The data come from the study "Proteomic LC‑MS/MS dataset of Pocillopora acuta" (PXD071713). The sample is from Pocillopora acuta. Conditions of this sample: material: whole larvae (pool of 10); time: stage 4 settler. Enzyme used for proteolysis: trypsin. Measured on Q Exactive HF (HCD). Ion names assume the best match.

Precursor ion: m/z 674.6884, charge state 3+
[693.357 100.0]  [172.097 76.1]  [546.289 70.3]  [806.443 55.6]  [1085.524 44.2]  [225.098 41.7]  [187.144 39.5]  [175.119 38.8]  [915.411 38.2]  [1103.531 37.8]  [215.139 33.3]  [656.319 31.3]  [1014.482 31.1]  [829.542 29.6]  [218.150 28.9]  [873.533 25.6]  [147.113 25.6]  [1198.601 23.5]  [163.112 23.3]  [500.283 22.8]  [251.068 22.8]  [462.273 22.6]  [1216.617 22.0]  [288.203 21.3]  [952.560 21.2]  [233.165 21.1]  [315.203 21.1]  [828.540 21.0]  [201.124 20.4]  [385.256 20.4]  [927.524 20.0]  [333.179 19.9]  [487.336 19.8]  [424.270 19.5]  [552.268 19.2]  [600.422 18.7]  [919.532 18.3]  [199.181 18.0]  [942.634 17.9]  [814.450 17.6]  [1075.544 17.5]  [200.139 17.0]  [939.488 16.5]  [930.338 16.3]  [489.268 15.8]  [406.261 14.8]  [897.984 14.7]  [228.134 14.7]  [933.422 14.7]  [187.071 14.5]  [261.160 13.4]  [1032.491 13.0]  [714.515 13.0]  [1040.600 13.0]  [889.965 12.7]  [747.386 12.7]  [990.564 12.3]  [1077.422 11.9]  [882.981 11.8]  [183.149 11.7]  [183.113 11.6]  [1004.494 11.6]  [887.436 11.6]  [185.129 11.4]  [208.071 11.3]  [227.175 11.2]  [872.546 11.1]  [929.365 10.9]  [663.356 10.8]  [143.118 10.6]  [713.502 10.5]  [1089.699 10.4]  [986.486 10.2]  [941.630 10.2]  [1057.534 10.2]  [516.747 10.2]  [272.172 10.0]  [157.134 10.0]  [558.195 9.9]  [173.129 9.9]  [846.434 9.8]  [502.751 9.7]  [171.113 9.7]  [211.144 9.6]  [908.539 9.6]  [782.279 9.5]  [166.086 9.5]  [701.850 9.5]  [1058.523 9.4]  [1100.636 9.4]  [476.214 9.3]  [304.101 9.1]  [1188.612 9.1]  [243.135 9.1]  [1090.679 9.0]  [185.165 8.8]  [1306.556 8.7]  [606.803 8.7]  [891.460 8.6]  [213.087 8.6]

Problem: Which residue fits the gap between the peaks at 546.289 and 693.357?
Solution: The spacing of 147.068 matches phenylalanine (F), whose residue mass is 147.068.

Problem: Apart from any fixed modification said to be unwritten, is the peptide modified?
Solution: No, none.

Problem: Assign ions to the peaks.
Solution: 147.113 (y1+ +K), 218.150 (y2+ +A), 333.179 (y3+ +D), 489.268 (y5+ +GV), 546.289 (y6+ +G), 693.357 (y7+ +F), 806.443 (y8+ +L), 919.532 (y9+ +L), 990.564 (y10+ +A), 882.981 (y17++), 187.071 (b2+ +EG), 933.422 (b9+), 1032.491 (b10+ +V), 516.747 (b10++), 1103.531 (b11+ +A), 552.268 (b11++), 1216.617 (b12+ +L), 200.139 (y2-H2O+), 201.124 (y2-NH3+), 915.411 (b9-H2O+), 1014.482 (b10-H2O+), 1085.524 (b11-H2O+), 1198.601 (b12-H2O+), 1004.494 (a10+), 1075.544 (a11+), 228.134 (GVA internal)

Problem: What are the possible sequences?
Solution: EGAMSRPFGVALLFGGVDAK (almost certain, 99%)